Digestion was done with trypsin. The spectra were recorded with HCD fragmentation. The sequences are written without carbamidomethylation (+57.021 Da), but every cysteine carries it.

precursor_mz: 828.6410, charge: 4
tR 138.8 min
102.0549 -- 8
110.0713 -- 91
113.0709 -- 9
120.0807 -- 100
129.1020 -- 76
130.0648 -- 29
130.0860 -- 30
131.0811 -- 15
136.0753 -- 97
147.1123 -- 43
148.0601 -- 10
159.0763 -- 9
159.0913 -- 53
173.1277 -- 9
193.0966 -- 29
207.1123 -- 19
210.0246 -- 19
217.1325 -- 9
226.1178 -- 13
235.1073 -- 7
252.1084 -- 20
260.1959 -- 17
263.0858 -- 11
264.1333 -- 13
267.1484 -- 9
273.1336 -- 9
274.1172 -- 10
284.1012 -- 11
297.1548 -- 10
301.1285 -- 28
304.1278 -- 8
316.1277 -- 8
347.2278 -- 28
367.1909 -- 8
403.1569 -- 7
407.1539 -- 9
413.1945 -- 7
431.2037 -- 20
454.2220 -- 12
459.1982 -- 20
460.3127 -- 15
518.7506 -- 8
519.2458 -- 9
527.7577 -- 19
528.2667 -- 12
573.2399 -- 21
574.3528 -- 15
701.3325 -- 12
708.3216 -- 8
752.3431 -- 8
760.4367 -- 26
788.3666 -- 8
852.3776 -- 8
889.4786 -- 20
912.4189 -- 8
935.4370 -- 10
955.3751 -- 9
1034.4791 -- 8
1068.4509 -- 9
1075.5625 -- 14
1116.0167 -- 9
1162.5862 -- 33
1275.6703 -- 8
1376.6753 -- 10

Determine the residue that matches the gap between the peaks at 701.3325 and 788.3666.
A gap of 87.0341 fits serine (S), residue mass 87.0320.

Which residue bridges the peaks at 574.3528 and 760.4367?
The step is 186.0839; tryptophan (W) has residue mass 186.0793 and matches it.

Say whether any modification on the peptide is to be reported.
Modifications to report: none.

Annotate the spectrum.
* 102.05 = Imm-E
* 110.07 = Imm-H
* 120.08 = Imm-F
* 129.10 = y1-H2O
* 130.09 = y1-NH3
* 131.08 = a2
* 136.08 = Imm-Y
* 147.11 = y1
* 159.08 = b2
* 159.09 = Imm-W
* 207.11 = internal SF-CO
* 235.11 = internal SF
* 252.11 = internal HN
* 260.20 = y2
* 273.13 = internal YH-CO
* 274.12 = internal SW
* 301.13 = internal YH
* 304.13 = b3-H2O
* 316.13 = internal WE
* 347.23 = y3
* 403.16 = internal SWE
* 431.20 = a4
* 459.20 = b4
* 460.31 = y4
* 573.24 = b5
* 574.35 = y5
* 701.33 = b6
* 760.44 = y6
* 788.37 = b7
* 889.48 = y7
* 935.44 = b8
* 1075.56 = y8
* 1162.59 = y9
* 1275.67 = y10

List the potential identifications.
1. GTYHNKSFFTDDDKQDHLSWEWNLSIK, probability 99%

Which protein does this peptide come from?
Rho GDP-dissociation inhibitor 2 (ARHGDIB, P52566), residues 170 to 196.

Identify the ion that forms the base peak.
The ion at m/z 120.0807 is Imm-F, corresponding to the immonium ion of phenylalanine.